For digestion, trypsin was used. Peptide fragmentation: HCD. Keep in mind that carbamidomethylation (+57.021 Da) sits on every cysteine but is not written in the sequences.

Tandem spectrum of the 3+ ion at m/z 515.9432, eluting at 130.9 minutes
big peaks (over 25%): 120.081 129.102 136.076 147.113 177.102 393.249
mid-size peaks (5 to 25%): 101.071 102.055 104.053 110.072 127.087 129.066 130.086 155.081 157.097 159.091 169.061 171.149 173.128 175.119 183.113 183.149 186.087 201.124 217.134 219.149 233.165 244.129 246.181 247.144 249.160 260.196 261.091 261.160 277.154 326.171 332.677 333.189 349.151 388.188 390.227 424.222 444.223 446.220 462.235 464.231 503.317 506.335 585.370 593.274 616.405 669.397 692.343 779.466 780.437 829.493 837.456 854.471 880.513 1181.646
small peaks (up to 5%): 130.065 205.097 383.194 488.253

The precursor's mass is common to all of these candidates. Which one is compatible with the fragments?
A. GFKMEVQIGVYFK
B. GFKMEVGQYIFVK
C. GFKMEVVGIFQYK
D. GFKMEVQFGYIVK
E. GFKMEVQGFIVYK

Candidate B. Matched b and y ions by option: 7 for A, 11 for B, 7 for C, 8 for D and 8 for E.

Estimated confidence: 99%
Marked peaks: 129.102 = y1-H2O, 120.081 = immonium F, 136.076 = immonium Y, 147.113 = y1, 393.249 = y3, 177.102 = a2, 246.181 = y2, 130.086 = y1-NH3, 593.274 = b5, 669.397 = y5, 277.154 = internal YI, 249.160 = internal YI-CO, 506.335 = y4, 186.087 = internal GQ, 424.222 = internal YIF, 219.149 = internal FV-CO, 446.220 = b4-H2O, 101.071 = immonium Q, 261.160 = internal IF, 102.055 = immonium E, 464.231 = b4, 692.343 = b6, 233.165 = internal IF-CO, 104.053 = immonium M, 261.091 = internal ME, 349.151 = internal GQY, 854.471 = y7, 462.235 = internal GQYI, 157.097 = internal VG, 837.456 = y7-NH3, 247.144 = internal FV, 333.189 = b3, 488.253 = internal KMEV, 205.097 = b2